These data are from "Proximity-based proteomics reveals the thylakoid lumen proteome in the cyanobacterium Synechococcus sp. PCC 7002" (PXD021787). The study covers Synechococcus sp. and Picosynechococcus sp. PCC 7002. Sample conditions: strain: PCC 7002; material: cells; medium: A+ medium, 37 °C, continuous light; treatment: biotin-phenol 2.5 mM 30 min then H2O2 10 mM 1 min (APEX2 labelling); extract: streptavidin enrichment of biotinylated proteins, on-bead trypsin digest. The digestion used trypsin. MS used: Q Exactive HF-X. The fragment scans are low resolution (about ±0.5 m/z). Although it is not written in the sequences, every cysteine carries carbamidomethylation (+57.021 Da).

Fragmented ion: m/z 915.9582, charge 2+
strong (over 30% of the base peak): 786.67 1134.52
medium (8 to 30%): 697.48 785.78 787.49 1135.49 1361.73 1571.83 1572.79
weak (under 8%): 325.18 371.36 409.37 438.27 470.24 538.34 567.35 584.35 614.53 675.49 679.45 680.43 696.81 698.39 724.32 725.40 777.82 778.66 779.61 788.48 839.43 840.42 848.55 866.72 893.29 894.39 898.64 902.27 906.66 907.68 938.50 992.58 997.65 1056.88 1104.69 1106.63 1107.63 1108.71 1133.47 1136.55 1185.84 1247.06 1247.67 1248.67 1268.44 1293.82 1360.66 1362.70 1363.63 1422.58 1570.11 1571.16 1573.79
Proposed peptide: VCPINLPVVDWEFDK
Reliability: 99%
Other possibilities: none found
PTMs: only the fixed ones; Calculated monoisotopic mass: 1829.9022 Da; Explained intensity: 72%; Cleavages seen: 8 of 14; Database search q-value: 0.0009; From protein: NAD(P)H-quinone oxidoreductase subunit I (ndhI, Q8KX59); Position in protein: 73-87; Observed mass: 1829.902 Da; Stretches of unproven order: V1-C2, P3-I4, P7-V8, E12-K15
Marked peaks: 470.24 = b4 | 538.34 = y4 | 567.35 = b5-17 | 584.35 = b5 | 679.45 = b6-18 | 680.43 = b6-17 | 697.48 = b6 | 698.39 = b6+i | 724.32 = y5 | 725.40 = y5+i | 786.67 = y13(2+) | 839.43 = y6 | 840.42 = y6+i | 938.50 = y7 | 992.58 = b9 | 1107.63 = b10 | 1108.71 = b10+i | 1134.52 = y9 | 1135.49 = y9+i | 1247.67 = y10 | 1248.67 = y10+i | 1361.73 = y11 | 1362.70 = y11+i | 1571.83 = y13 | 1572.79 = y13+i